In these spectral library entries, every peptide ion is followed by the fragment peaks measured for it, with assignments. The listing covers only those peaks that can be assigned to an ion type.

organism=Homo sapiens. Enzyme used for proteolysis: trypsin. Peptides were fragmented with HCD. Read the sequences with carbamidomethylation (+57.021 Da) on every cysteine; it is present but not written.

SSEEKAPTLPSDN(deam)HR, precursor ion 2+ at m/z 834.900
<pre>
175.0713	0.04 = b2
175.1191	0.09 = y1
240.1340	0.11 = int(EK-H2O)
258.1450	0.04 = int(EK)
259.0924	0.07 = int(EE)
286.1028	0.10 = b3-H2O
294.1664	0.04 = y2-H2O
304.1136	0.06 = b3
312.1777	0.56 = y2
329.1823	0.03 = int(EKA)
405.1602	0.02 = a4
415.1452	0.05 = b4-H2O
427.2042	0.14 = y3
433.1570	0.21 = b4
519.2543	0.02 = y9 2+
561.2512	0.12 = b5
604.2940	0.05 = a6
614.2778	0.20 = b6-H2O
618.8210	0.05 = y11 2+
632.2891	0.54 = b6
674.3323	0.03 = y12-H2O 2+
683.3409	0.04 = y12 2+
726.3184	0.28 = y6
825.8924	0.11 = prec-H2O 2+
839.3936	0.05 = y7
926.4537	0.02 = b9-NH3
940.4507	0.05 = y8
943.4761	0.10 = b9
1019.4877	0.07 = y9-H2O
1037.5016	1.00 = y9
1090.5233	0.03 = y10-H2O
1108.5381	0.39 = y10
1236.6409	0.04 = y11
1242.5886	0.04 = b12
1357.6039	0.08 = b13
</pre>
P(correct): 99%

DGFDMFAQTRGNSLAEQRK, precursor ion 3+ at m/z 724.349
<pre>
120.0810	0.69 = F immonium
263.1034	0.05 = int(FD)
320.1255	0.17 = b3
386.2043	0.04 = int(NSLA)
431.2712	0.11 = y3
435.1528	0.24 = b4
566.1957	0.04 = b5
630.3401	0.14 = y11 2+
631.3460	0.17 = y5
694.3754	0.18 = y12 2+
721.3818	0.12 = y13-NH3 2+
729.8926	0.69 = y13 2+
794.9117	0.09 = y14-NH3 2+
803.4265	1.00 = y14 2+
868.9450	0.53 = y15 2+
917.9523	0.11 = y16-NH3 2+
926.4607	0.85 = y16 2+
999.9943	0.08 = y17 2+
</pre>
P(correct): 99%

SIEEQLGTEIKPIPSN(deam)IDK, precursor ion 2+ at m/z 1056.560
<pre>
147.1126	0.05 = y1
173.1286	0.26 = a2
201.1233	0.14 = b2
258.1100	0.07 = int(EQ)
262.1398	0.10 = y2
330.1657	0.11 = b3
369.1405	0.10 = int(EEQ-H2O)
375.2216	0.09 = y3
387.1511	0.13 = int(EEQ)
459.2073	0.06 = b4
587.2672	0.25 = b5
674.3359	1.00 = y6
700.3486	0.14 = b6
858.4130	0.07 = b8
884.4735	0.54 = y8
1012.5674	0.11 = y9
1048.0386	0.22 = prec-NH3 2+
1125.6599	0.14 = y10
1412.7721	0.61 = y13
1438.7810	0.11 = b13
1439.7838	0.13 = b13 M+1
</pre>
P(correct): 99%

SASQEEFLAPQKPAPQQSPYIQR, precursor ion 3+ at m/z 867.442
<pre>
131.0835	0.06 = a2
345.1398	0.06 = int(SQE)
354.2132	0.31 = int(PQK)
406.1571	0.04 = int(EEF)
425.2469	0.05 = int(APQK)
522.3025	0.08 = int(PQKPA)
558.7899	0.05 = y9 2+
559.2913	0.05 = y9 2+ M+1
642.8353	0.04 = y11 2+
676.3788	0.11 = y5
706.8841	0.13 = y12 2+
763.4122	0.08 = y6
819.4407	0.26 = y14 2+
854.9570	0.09 = y15 2+
891.4670	0.07 = y7
1114.0759	0.05 = y19 2+
1116.5781	0.30 = y9
1187.6193	0.06 = y10
1284.6685	1.00 = y11
1412.7633	0.10 = y12
1637.8754	0.09 = y14
</pre>
P(correct): 99%